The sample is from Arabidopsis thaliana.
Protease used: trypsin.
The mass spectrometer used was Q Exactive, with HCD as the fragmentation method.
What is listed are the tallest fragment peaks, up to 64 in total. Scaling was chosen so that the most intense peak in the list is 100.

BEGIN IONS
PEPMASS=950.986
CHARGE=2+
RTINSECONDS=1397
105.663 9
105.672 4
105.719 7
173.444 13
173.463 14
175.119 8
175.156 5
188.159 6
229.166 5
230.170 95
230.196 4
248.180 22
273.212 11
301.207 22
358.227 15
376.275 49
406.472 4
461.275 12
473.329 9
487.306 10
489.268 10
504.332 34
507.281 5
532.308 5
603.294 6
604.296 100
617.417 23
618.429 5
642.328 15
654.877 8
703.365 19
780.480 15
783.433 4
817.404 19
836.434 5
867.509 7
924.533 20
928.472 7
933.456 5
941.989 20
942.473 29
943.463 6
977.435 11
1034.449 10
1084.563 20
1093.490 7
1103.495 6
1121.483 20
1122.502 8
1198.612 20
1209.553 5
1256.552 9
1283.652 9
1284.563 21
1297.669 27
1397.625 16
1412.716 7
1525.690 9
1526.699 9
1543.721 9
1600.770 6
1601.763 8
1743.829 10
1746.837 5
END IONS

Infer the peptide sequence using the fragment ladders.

For precursor m/z 950.986 and charge 2+: neutral mass 1899.957 Da.

y series, read from the C-terminus, starting from water plus a proton (19.018):
y1 376.275: +357.257 = K(+229.16)
y2 504.332: +128.057 = Q
y3 617.417: +113.085 = L/I
y4 780.480: +163.063 = Y
y5 867.509: +87.029 = S
y6 924.533: +57.024 = G
y7 1084.563: +160.030 = C(+57.02)
y8 1198.612: +114.049 = N
y9 1297.669: +99.057 = V
y10 1412.716: +115.047 = D
y12 1600.770: +188.054 = possibly G + M (order not shown)
The whole peptide (MH+) lies 300.19 above the last y ion, matching A with the terminal +229.16

Starting from a proton (1.007), the b series reads from the N-terminus:
b1 301.207: +300.200 = A with the terminal +229.16
b2 358.227: +57.020 = G
b3 489.268: +131.041 = M
b4 604.296: +115.028 = D
b5 703.365: +99.069 = V
b6 817.404: +114.039 = N
b7 977.435: +160.031 = C(+57.02)
b8 1034.449: +57.014 = G
b9 1121.483: +87.034 = S
b10 1284.563: +163.080 = Y
b12 1525.690: +241.127 = possibly L/I + Q (order not shown)
MH+ less water exceeds the last b ion by 357.26, corresponding to K(+229.16)

The peptide comes out as [TMT6plex]-AGMDVNC[Carbamidomethyl]GSYLQK[TMT6plex], calculated mass 1899.959 Da. Telling L from I takes more than these masses.

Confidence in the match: confident, 99%
Ion assignments: 230.170: tag ion, 273.212: a1, 301.207: b1, 358.227: b2, 376.275: y1, 461.275: a3, 487.306: y2-NH3, 489.268: b3, 504.332: y2, 604.296: b4, 617.417: y3, 703.365: b5, 780.480: y4, 817.404: b6, 867.509: y5, 924.533: y6, 941.989: prec-H2O²⁺, 942.473: prec-NH3²⁺, 977.435: b7, 1034.449: b8, 1084.563: y7, 1093.490: a9, 1121.483: b9, 1198.612: y8, 1256.552: a10, 1284.563: b10, 1297.669: y9, 1397.625: b11, 1412.716: y10, 1525.690: b12, 1526.699: y11-NH3, 1543.721: y11, 1600.770: y12, 1601.763: y12 iso1